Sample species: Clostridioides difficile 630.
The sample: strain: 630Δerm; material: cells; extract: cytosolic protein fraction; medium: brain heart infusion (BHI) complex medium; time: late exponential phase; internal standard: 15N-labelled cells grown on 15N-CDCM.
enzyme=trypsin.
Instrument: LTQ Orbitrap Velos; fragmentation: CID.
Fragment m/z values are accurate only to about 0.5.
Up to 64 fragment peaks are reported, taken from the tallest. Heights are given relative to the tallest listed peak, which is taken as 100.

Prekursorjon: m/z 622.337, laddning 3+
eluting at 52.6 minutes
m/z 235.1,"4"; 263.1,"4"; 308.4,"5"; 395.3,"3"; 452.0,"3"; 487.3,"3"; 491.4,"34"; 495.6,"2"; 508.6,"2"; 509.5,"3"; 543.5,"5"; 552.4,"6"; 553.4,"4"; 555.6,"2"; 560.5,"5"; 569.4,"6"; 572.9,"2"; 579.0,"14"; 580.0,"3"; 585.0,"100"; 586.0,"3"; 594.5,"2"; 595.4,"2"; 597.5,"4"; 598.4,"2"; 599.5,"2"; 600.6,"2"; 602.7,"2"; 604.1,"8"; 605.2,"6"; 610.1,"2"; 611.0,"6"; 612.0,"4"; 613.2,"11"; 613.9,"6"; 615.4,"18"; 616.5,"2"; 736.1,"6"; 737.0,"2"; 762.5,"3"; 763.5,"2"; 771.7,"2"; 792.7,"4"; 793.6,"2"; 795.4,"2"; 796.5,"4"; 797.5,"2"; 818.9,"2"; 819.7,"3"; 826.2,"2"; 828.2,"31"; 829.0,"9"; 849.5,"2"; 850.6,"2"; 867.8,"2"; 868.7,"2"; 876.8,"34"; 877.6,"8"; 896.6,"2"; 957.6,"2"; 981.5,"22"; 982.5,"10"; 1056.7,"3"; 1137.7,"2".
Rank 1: IPAIIHEQNSFPGVTNK
Probability correct: 99%
Modifications: none
Chemical formula: C84H133N23O25
Theoretical neutral mass: 1863.9843 Da
Explained intensity: 49%
Protein match: UDP-N-acetylglucosamine--N-acetylmuramyl-(pentapeptide) pyrophosphoryl-undecaprenol N-acetylglucosamine transferase (murG, Q182Y6)
Protein's organism: Clostridioides difficile
Observed mass: 1863.989 Da
Order not fixed by the main ion series: I5-H6, E7-N9, P12-K17
Peak assignments: 395.3 [b4] | 579.0 [y16-H2O+++ or y16-NH3+++] | 585.0 [y16+++] | 611.0 [y11++] | 615.4 [y6] | 616.5 [y6 M+1] | 736.1 [y13++] | 762.5 [y7] | 763.5 [y7 M+1] | 792.7 [y14++] | 828.2 [y15++] | 849.5 [y8] | 876.8 [y16++]